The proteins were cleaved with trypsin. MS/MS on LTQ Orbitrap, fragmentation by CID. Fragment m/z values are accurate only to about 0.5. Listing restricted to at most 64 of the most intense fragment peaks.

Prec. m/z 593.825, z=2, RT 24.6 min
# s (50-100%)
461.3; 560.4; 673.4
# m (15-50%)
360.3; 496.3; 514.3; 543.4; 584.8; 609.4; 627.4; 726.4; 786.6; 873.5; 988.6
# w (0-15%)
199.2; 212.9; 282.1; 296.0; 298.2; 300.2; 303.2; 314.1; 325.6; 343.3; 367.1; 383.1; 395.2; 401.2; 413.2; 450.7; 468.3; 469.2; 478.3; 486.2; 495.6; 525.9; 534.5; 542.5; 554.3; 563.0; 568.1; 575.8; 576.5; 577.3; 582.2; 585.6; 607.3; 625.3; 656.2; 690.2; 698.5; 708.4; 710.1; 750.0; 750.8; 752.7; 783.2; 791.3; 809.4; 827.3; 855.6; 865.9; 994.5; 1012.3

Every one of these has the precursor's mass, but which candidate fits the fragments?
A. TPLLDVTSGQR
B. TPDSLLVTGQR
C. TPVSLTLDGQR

B. The matched b and y ions number 7 for A, 17 for B and 9 for C.

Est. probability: 99%
Assigned peaks:
199.2: b2
303.2: y2
314.1: b3
360.3: y3
383.1: b4-H2O
401.2: b4
461.3: y4
496.3: b5-H2O
514.3: b5
543.4: y5-NH3 or y10++
560.4: y5
584.8: prec-H2O++
609.4: b6-H2O
627.4: b6
673.4: y6
698.5: a7
708.4: b7-H2O
726.4: b7
786.6: y7
855.6: y8-H2O
873.5: y8
988.6: y9
994.5: b10-H2O